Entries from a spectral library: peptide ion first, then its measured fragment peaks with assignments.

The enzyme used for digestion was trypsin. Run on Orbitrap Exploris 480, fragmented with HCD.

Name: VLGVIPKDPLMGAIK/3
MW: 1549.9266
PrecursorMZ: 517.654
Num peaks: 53
104.054 18 immonium M
120.081 69
129.103 40 y_1-H2O
139.094 8
147.114 15 y_1
161.847 11
169.135 33
171.077 8
175.121 14
185.166 82 a_2
189.088 25
199.183 9
213.163 25 b_2
217.084 44
217.139 34
226.157 23
232.043 10
270.184 35 b_3
302.878 9
330.166 9
338.185 88
341.186 13 internal PKD
360.163 15
375.238 10
382.034 9
402.237 12
414.181 10
452.287 9
535.311 100 y_10^2
544.220 13
561.254 11
562.176 12
593.300 26
660.331 12
669.402 10
669.899 27 y_13^2
692.341 20
706.385 45
717.376 17
726.432 13 y_14^2
729.436 49 y_7
788.416 34
790.296 26
810.418 13
811.410 13
819.477 42
819.659 12
844.469 31 y_8
923.481 11
935.498 18
972.556 18 y_9
978.929 10
1069.615 82 y_10
How sure: 0.99